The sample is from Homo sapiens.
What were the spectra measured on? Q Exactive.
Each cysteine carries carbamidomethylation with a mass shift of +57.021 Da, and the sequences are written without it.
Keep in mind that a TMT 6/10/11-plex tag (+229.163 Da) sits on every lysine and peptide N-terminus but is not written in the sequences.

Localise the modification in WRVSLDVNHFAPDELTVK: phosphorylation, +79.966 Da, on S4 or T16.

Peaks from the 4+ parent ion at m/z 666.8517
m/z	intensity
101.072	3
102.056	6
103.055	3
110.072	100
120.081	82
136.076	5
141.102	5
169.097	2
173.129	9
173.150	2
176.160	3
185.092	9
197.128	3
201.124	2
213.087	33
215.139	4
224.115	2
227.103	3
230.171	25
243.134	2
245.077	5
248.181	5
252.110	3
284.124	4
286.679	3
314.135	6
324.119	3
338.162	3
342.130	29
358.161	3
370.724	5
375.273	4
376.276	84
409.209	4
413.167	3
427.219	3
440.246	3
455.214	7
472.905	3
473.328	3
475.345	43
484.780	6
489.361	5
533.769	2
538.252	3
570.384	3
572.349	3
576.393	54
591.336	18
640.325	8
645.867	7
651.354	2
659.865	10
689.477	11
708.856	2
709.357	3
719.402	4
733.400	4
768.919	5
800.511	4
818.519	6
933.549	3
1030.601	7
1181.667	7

For y3 at 576.393, b8^2+ at 640.325 and y4 at 689.477, S4 gives a match and placement on T16 gives none. S4 is the modified position, so the peptide reads WRVS[+79.9663]LDVNHFAPDELTVK.

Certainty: 99%
Explained peaks:
102.056,immonium E
110.072,immonium H
120.081,immonium F
141.102,int(AP-CO)
169.097,int(AP)
173.129,int(TV-CO)
185.092,int(PD-CO)
197.128,int(LT-H2O)
201.124,int(TV)
213.087,int(PD)
215.139,int(LT)
224.115,int(NH-CO)
230.171,cleaved tag
243.134,int(EL)
245.077,int(DE)
252.110,int(NH)
284.124,int(APD)
286.679,b2^2+
324.119,int(PDE-H2O)
342.130,int(PDE)
358.161,int(DEL)
370.724,b4-H3PO4^2+
376.276,y1
413.167,int(APDE)
455.214,int(PDEL)
472.905,b9^3+
475.345,y2
484.780,b6-H3PO4^2+
533.769,b6^2+
572.349,b2
576.393,y3
591.336,b8-H3PO4^2+
640.325,b8^2+
659.865,b9-H3PO4^2+
689.477,y4
708.856,b9^2+
709.357,b9^2+ iso1
733.400,b10-H3PO4^2+
768.919,b11-H3PO4^2+
800.511,y5-H2O
818.519,y5
933.549,y6
1030.601,y7
1181.667,b8-H3PO4